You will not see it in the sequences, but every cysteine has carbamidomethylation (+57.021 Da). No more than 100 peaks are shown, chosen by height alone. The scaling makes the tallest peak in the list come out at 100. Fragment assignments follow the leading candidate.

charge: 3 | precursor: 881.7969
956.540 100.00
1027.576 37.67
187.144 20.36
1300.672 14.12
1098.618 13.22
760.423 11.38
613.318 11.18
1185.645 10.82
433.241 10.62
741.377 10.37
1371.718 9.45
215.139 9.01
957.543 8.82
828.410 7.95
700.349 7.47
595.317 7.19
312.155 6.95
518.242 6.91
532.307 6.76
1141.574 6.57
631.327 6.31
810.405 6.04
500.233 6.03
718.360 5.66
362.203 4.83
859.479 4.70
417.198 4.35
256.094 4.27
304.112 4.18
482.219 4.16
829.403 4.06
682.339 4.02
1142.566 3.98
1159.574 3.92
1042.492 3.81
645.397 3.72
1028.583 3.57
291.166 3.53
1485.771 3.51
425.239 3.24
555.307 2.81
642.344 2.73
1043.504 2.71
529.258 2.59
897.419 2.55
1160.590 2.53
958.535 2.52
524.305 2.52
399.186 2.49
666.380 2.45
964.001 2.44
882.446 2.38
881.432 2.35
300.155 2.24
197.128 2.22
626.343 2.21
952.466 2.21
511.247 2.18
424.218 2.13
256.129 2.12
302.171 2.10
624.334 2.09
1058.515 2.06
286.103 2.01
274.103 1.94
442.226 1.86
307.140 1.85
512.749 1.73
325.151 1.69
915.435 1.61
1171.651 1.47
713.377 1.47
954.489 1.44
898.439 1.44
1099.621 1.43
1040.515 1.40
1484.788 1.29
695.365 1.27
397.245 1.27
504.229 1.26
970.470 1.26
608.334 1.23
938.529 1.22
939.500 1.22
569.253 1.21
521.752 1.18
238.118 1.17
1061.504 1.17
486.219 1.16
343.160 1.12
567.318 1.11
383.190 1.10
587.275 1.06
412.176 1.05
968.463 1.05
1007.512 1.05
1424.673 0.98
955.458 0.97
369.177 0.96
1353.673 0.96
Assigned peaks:
| m/z | ion |
|---|---|
| 291.166 | y3 +GSK |
| 362.203 | y4 +A |
| 433.241 | y5 +A |
| 532.307 | y6 +V |
| 645.397 | y7 +I |
| 760.423 | y8 +D |
| 859.479 | y9 +V |
| 956.540 | y10 +P |
| 1027.576 | y11 +A |
| 1098.618 | y12 +A |
| 1185.645 | y13 +S |
| 1300.672 | y14 +D |
| 1371.718 | y15 +A |
| 1484.788 | y16 +L |
| 215.139 | b2 +TI |
| 302.171 | b3 +S |
| 417.198 | b4 +D |
| 518.242 | b5 +T |
| 631.327 | b6 +I |
| 718.360 | b7 +S |
| 1159.574 | b12 |
| 938.529 | y10-H2O |
| 197.128 | b2-H2O |
| 399.186 | b4-H2O |
| 500.233 | b5-H2O |
| 613.318 | b6-H2O |
| 700.349 | b7-H2O |
| 1141.574 | b12-H2O |
| 187.144 | a2 |
| 238.118 | int(PGT-H2O) |
| 256.094 | int(ADS-H2O) |
| 256.129 | int(PGT) |
| 274.103 | int(ADS) |
| 286.103 | int(SDT-H2O) |
| 300.155 | int(LAD) |
| 304.112 | int(SDT) |
| 312.155 | int(PVD) |
| 343.160 | int(SPGT) |
| 383.190 | int(APVD) |
| 425.239 | int(PVDI) |
| 442.226 | int(PGTSV) |
| 524.305 | int(PVDIV) |
| 957.543 | y10 isotope |
| 1028.583 | y11 isotope |
| 1099.621 | y12 isotope |
Leading candidate: TISDTISPGTSVLADSAAPVDIVAAGSK (confidence 99%)
Modifications: none; Monoisotopic mass: 2642.3651 Da; Intensity explained: 74%; Backbone bonds with an ion: 20 of 27; Protein: Tyrosine specific protein phosphatases domain-containing protein (SMACR_01950, A0A8S8ZKK4); Location: 297-324; Taxon: Sordaria macrospora; Residues the ladder does not order: T1-I2, P8-V12, G26-K28

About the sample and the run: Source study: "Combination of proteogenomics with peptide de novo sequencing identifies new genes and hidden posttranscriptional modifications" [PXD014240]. The sample was obtained from Sordaria macrospora. Sample conditions: strain: R19027 (wild type); genotype: wild type; genome: PRJNA391581; material: mycelium; time: 7 days; medium: BMM liquid medium; method: trypsin digestion, pH 8. Proteins were proteolysed with trypsin.